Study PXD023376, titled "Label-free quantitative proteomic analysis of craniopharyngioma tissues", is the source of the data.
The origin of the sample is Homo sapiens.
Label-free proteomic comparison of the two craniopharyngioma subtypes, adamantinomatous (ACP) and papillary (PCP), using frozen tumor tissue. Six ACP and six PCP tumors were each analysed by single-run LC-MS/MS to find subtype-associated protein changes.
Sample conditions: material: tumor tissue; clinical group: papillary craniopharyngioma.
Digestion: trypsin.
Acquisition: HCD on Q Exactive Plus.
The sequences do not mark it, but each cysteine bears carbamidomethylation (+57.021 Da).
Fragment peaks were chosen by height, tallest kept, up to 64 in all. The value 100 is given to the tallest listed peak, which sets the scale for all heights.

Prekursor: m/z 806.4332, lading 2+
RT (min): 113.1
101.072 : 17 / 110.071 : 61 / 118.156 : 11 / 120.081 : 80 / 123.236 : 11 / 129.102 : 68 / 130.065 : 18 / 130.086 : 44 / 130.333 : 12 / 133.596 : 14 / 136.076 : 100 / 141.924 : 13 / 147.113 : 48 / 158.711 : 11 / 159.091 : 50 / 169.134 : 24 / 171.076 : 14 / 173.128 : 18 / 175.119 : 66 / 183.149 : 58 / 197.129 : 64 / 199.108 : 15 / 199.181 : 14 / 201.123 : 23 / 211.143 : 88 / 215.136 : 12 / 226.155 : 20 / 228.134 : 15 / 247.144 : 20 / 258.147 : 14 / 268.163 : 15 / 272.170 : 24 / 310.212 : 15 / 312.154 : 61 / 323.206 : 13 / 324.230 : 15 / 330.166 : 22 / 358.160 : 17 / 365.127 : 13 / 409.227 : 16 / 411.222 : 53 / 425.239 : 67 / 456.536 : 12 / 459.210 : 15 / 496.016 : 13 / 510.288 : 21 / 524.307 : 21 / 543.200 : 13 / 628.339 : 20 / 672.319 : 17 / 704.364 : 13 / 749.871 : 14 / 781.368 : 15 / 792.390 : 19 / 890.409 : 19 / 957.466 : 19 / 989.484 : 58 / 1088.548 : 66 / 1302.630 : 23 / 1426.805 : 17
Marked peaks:
ion	m/z
y1 +K	147.113
y8	890.409
y9 +V	989.484
y10 +V	1088.548
y12 +DV	1302.630
b2 +LP	211.143
b3 +V	310.212
b4 +D	425.239
b5 +V	524.307
y1-H2O	129.102
y1-NH3	130.086
a2	183.149
PVD internal	312.154
EDL internal	358.160
PVDV internal	411.222
PVDVV internal	510.288
Hits:
1. LPVDVVVNASNEDLK (99%)
Modifications: none | Formula: C70H118N18O25 | Precursor error: +0.2 ppm | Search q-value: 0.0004 | Protein match: Protein mono-ADP-ribosyltransferase PARP14 (PARP14, Q460N5) | Location: 814-828 | Residues the ladder does not order: L1-P2, N8-L14